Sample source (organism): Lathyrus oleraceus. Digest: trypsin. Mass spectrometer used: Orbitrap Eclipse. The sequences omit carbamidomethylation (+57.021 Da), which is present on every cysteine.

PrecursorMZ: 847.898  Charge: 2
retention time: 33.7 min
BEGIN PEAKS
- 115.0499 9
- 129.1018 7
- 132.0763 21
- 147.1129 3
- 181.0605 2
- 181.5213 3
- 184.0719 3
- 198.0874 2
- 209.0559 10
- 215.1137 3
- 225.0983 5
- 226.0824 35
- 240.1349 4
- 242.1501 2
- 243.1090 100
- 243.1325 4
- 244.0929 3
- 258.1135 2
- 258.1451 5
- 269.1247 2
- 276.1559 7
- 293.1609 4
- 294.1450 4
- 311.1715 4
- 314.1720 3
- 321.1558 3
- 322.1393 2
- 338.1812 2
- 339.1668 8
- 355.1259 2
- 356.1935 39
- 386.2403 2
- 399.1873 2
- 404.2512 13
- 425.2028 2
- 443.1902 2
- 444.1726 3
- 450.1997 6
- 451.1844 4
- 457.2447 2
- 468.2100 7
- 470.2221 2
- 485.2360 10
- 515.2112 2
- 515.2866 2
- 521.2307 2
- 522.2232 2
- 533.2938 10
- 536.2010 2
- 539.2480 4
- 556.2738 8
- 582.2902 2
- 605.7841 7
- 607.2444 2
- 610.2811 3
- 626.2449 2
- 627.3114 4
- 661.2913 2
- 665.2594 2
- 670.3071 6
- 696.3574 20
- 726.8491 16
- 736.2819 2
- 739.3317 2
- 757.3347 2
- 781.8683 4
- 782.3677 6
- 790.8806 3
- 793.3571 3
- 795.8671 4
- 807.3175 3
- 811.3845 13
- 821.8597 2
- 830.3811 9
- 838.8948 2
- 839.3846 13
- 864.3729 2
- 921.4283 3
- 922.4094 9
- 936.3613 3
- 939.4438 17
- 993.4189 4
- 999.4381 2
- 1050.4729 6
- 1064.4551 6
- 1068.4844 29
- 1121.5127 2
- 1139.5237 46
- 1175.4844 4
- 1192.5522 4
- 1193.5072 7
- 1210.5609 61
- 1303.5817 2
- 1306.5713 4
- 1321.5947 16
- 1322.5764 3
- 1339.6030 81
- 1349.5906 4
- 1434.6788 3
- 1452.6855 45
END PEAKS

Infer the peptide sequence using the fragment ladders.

Precursor at m/z 847.898 and 2+, hence neutral mass 1693.781 Da.

y ladder, read from the C-terminal end, beginning with water plus a proton (19.018):
y1 147.1129: +128.0951 = K
y2 276.1559: +129.0430 = E
y3 404.2512: +128.0953 = K
y4 533.2938: +129.0426 = E
y5 696.3574: +163.0636 = Y
y6 811.3845: +115.0271 = D
y7 939.4438: +128.0593 = Q
y8 1068.4844: +129.0406 = E
y9 1139.5237: +71.0393 = A
y10 1210.5609: +71.0372 = A
y11 1339.6030: +129.0421 = E
y12 1452.6855: +113.0825 = L/I
What remains between the final y ion and the whole peptide (MH+)? 242.10 = tentatively N + Q, order unknown

b ladder, read from the N-terminal end, beginning with a proton (1.007):
b2 243.1090: +242.1017 = tentatively N + Q, order unknown
b3 356.1935: +113.0845 = L/I
b4 485.2360: +129.0425 = E
b5 556.2738: +71.0378 = A
b6 627.3114: +71.0376 = A
b? 999.4381: +372.1267 = residues not identified by this step

That gives [242.1017 Da]LEAAEQDYEKEK; these steps do not settle the rest. I and L are not distinguished.

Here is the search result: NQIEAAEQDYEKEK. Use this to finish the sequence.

242.1017: NQ, 242.102 by calculation
Peptide mass: 1693.780 Da (calculated).

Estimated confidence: 99%
Ion assignments:
b2	243.1090
y11	1339.6030
y10	1210.5609
y9	1139.5237
y12	1452.6855
b3	356.1935
b2-NH3	226.0824
y8	1068.4844
y5	696.3574
y7	939.4438
y11-H2O	1321.5947
y12(2+)	726.8491
p-NH3(2+)	839.3846
y3	404.2512
y6	811.3845
b4	485.2360
y4	533.2938
y7-NH3	922.4094
b3-NH3	339.1668
b5	556.2738
b4-NH3	468.2100
y10(2+)	605.7841
y1-H2O	129.1018
y2	276.1559
y8-H2O	1050.4729
y11(2+)	670.3071
y13-NH3(2+)	782.3677
y2-H2O	258.1451
b2-H2O	225.0983
int(IE)	243.1325
y13-H2O(2+)	781.8683
y10-H2O	1192.5522
b5-NH3	539.2480
b6	627.3114
int(IEA)	314.1720
y13(2+)	790.8806
y1	147.1129
b6-NH3	610.2811
y7-H2O	921.4283
a2	215.1137
int(QD)	244.0929
y11-NH3	1322.5764
y12-H2O	1434.6788
int(AEQD)	444.1726
p-H2O(2+)	838.8948
int(EQDY)	536.2010
a4	457.2447
y9-H2O	1121.5127
b3-H2O	338.1812
int(QI)	242.1501
b9	999.4381
y4-H2O	515.2866
y7(2+)	470.2221
b7-NH3	739.3317
y3-H2O	386.2403